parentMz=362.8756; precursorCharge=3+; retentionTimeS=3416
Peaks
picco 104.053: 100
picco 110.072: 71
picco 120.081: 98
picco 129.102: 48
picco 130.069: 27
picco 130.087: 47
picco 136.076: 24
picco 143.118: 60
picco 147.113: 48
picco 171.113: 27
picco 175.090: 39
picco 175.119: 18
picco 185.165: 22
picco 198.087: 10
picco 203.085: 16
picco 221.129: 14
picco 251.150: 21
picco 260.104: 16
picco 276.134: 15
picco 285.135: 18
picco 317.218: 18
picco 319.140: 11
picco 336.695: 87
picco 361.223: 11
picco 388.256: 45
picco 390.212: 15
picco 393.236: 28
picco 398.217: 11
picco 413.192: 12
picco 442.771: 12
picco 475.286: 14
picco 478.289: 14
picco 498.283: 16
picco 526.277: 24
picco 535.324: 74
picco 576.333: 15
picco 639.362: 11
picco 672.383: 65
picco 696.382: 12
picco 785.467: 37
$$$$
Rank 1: MAVIHFAGLK - 0.99
Chemical formula: C51H83N13O11S
Precursor mass error: -0.6 ppm
Explained intensity: 79%
From protein: UDP-glucose 4-epimerase (GALE, Q14376)
Protein positions: 83-92
Taxon: Homo sapiens
Observed mass: 1085.605 Da
Order not fixed by the main ion series: G8-L9
Peak annotations:
y1	147.11
y3	317.22
y4	388.26
y5	535.32
y6	672.38
y6(2+)	336.70
y7	785.47
y7(2+)	393.24
y8(2+)	442.77
y9(2+)	478.29
b2	203.09
y1-H2O	129.10
y1-NH3	130.09
a2	175.09
int(AV-CO)	143.12
int(AV)	171.11
int(IH)	251.15
int(FAG)	276.13
int(HF)	285.14
int(IHF)	398.22
int(HFAG)	413.19
immonium M	104.05
immonium H	110.07
immonium F	120.08

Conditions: Sampled organism(s): Homo sapiens. Sample details: material: kidney tissue; method: LC-MS/MS, Q Exactive HF. Precursors were fragmented using HCD.